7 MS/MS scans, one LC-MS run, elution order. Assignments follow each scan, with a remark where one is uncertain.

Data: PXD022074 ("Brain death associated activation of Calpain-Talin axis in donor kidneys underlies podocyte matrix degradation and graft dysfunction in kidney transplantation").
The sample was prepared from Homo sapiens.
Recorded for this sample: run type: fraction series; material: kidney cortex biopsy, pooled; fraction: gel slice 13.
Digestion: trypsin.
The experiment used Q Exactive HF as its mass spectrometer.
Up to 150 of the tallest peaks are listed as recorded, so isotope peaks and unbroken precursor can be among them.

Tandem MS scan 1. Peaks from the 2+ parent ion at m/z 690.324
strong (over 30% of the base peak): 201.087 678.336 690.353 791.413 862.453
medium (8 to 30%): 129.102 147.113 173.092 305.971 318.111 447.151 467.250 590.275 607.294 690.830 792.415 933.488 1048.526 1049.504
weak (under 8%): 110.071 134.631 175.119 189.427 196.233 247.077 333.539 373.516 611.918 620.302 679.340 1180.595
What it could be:
1. AEMDAAIASC(+57.02)K(+57.02)R (prob. 75%)
2. anything else (prob. 25%)
Peaks accounted for: 175.119 y1, 607.294 y4, 678.336 y5, 791.413 y6, 862.453 y7, 933.488 y8, 467.250 y8^2, 1048.526 y9, 590.275 y10^2, 201.087 b2, 447.151 b4, 173.092 a2, 318.111 internal MDA, 679.340 y5 13C, 792.415 y6 13C

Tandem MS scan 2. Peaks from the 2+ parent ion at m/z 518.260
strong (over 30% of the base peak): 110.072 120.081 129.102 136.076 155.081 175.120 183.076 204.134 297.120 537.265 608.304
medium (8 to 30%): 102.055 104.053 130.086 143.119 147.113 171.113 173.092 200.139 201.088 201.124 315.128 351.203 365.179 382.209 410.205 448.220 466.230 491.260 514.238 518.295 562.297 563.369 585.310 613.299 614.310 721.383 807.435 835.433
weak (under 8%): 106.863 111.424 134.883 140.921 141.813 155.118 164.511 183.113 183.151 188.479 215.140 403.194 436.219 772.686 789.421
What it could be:
1. EANLAAS(+27.99)FGK (prob. 90%)
Elemental formula: C45H70N12O16
Protein's organism: Homo sapiens
Residues the ladder does not order: E1-A2
Peaks accounted for: 147.113 y1, 204.134 y2, 351.203 y3, 466.230 y4, 537.265 y5, 608.304 y6, 721.383 y7, 835.433 y8, 201.088 b2, 315.128 b3, 129.102 y1-18, 130.086 y1-17, 448.220 y4-18, 183.076 b2-18, 297.120 b3-18, 410.205 b4-18, 102.055 a1, 173.092 a2, 120.081 F immonium

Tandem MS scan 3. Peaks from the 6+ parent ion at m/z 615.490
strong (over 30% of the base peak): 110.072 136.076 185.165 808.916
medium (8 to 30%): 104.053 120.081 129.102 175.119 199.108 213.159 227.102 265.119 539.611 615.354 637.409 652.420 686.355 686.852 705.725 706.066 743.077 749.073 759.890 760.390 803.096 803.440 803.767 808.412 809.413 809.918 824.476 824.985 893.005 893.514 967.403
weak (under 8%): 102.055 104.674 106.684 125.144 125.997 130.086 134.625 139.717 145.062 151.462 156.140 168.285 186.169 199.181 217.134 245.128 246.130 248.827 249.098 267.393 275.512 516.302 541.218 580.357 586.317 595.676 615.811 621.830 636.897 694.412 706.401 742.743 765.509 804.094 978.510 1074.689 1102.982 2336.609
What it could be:
1. LVSGMQHPGSAGGVYETTQHFIDIKEHLHIVKR picked at isotope +3 (prob. 65%)
2. LVSGMQ(+0.98)HPGSAGGVYETTQHFIDIKEHLHIVKR picked at isotope +2 (prob. 15%)
3. LVSGMQHPGSAGGVYETTQ(+0.98)HFIDIKEHLHIVKR picked at isotope +2 (prob. 10%)
Protein's organism: Homo sapiens
Peaks accounted for (best match): 175.119 y1, 652.420 y5, 765.509 y6, 516.302 y8^2, 580.357 y9^2, 636.897 y10^2, 694.412 y11^2, 824.476 y13^2, 893.005 y14^2, 595.676 y14^3, 705.725 y17^3, 803.096 y19^3, 213.159 b2, 185.165 a2, 102.055 E immonium, 104.053 M immonium, 110.072 H immonium, 120.081 F immonium, 136.076 Y immonium, 186.169 a2 13C, 706.066 y17^3 13C, 706.401 y17^3 13C2, 824.985 y13^2 13C, 893.514 y14^2 13C

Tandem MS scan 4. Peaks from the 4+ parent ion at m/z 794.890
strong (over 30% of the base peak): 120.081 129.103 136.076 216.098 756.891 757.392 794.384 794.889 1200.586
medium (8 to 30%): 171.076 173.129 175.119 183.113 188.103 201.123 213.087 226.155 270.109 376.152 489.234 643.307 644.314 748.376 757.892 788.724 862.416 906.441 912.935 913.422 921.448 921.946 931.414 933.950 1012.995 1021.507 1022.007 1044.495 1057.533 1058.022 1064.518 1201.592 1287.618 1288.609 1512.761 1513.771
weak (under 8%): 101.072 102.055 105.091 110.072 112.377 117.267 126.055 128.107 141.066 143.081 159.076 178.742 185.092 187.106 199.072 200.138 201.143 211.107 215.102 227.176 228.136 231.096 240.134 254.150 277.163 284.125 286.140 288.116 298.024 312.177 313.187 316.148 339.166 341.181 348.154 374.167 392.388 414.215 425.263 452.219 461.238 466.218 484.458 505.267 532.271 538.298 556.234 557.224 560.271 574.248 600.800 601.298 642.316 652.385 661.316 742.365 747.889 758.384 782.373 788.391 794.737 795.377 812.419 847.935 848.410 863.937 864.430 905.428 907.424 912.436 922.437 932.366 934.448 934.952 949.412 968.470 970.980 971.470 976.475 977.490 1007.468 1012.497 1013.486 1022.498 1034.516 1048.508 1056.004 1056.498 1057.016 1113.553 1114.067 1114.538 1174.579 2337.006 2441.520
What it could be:
1. NTGTEAPDYLATVDVDPKSPQYC(+57.02)QVIHR picked at isotope +2 (prob. 99%)
Elemental formula: C137H212N38O47S
Protein's organism: Homo sapiens
Residues the ladder does not order: N1-T2, G3-T4, E5-A6, P7-Y9, V15-D16, P17-K18, P20-Y22, Q24-V25
Peaks accounted for: 175.119 y1, 312.177 y2, 425.263 y3, 652.385 y5, 812.419 y6, 1200.586 y9, 600.800 y9^2, 1287.618 y10, 644.314 y10^2, 1512.761 y12, 756.891 y12^2, 863.937 y14^2, 921.448 y15^2, 970.980 y16^2, 1021.507 y17^2, 1057.016 y18^2, 1113.553 y19^2, 216.098 b2, 374.167 b4, 574.248 b6, 254.150 y4-17^2, 747.889 y12-18^2, 748.376 y12-17^2, 912.436 y15-18^2, 912.935 y15-17^2, 1012.497 y17-18^2, 1012.995 y17-17^2, 1048.508 y18-17^2, 199.072 b2-17, 556.234 b6-18, 557.224 b6-17, 932.366 b9-17, 188.103 a2, 794.384 precursor^4, 141.066 internal TG-18, 159.076 internal TG, 173.129 internal TV-28, 183.113 internal TV-18, 185.092 internal SP, 187.106 internal VD-28, 201.123 internal TV, 213.087 internal PD, 215.102 internal VD, 226.155 internal PK, 231.096 internal TE, 270.109 internal GTE-18, 284.125 internal APD, 288.116 internal GTE, 313.187 internal PKS, 316.148 internal TVD, 341.181 internal DPK, 376.152 internal PDY, 489.234 internal PDYL, 538.298 internal PKSPQ, 560.271 internal PDYLA, 661.316 internal PDYLAT, 101.072 Q immonium, 102.055 E immonium, 110.072 H immonium, 136.076 Y immonium, 601.298 y9^2 13C, 757.392 y12^2 13C, 757.892 y12^2 13C2, 921.946 y15^2 13C, 1022.007 y17^2 13C, 1201.592 y9 13C, 1513.771 y12 13C

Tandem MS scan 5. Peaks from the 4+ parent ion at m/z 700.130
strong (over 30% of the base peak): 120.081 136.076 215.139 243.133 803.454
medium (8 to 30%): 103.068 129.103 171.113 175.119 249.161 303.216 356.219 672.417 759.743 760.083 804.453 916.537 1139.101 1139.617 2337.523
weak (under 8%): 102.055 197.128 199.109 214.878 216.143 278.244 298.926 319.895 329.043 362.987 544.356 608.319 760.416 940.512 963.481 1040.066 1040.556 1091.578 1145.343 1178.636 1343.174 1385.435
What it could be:
1. IEIYPTSLTKTELEN(+0.98)FIMQQIKR picked at isotope +1 (prob. 60%)
2. IEIYPTSLTKTELENFIMQQIKR picked at isotope +2 (prob. 30%)
Protein's organism: Homo sapiens
Peaks accounted for (best match): 175.119 y1, 303.216 y2, 544.356 y4, 672.417 y5, 803.454 y6, 916.537 y7, 1178.636 y9, 940.512 y15^2, 1139.617 y19^2, 760.083 y19^3, 243.133 b2, 356.219 b3, 215.139 a2, 171.113 internal PT-28, 199.109 internal PT, 102.055 E immonium, 120.081 F immonium, 136.076 Y immonium, 216.143 a2 13C, 760.416 y19^3 13C, 804.453 y6 13C

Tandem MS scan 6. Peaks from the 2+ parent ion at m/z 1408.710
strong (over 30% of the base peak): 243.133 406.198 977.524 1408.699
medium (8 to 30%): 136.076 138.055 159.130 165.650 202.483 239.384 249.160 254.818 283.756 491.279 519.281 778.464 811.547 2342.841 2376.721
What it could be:
1. LEYILTQTYDIEDLQPESLYGLAK picked at isotope +1 (prob. 30%)
2. LEYILTQ(+0.98)TYDIEDLQPESLYGLAK (prob. 15%)
3. LEYILTQTYDIEDLQ(+0.98)PESLYGLAK (prob. 15%)
4. anything else (prob. 40%)
Peaks accounted for (best match): 977.524 y9, 243.133 b2, 406.198 b3, 519.281 b4, 136.076 Y immonium

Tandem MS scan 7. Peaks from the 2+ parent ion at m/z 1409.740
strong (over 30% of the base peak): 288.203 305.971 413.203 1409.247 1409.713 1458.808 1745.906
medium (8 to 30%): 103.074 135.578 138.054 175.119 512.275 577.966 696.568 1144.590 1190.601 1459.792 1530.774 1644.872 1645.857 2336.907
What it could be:
1. ETTVVWDKITGEPLYNAVVWLDLR picked at isotope +1 (prob. 90%)
Elemental formula: C131H201N31O38
Residues the ladder does not order: E1-V5, W6-I9, G11-E12, P13-D22
Peaks accounted for: 175.119 y1, 288.203 y2, 1458.808 y12, 1644.872 y14, 1745.906 y15, 1144.590 y19^2, 413.203 b4-18, 512.275 b5-18, 1409.247 precursor^2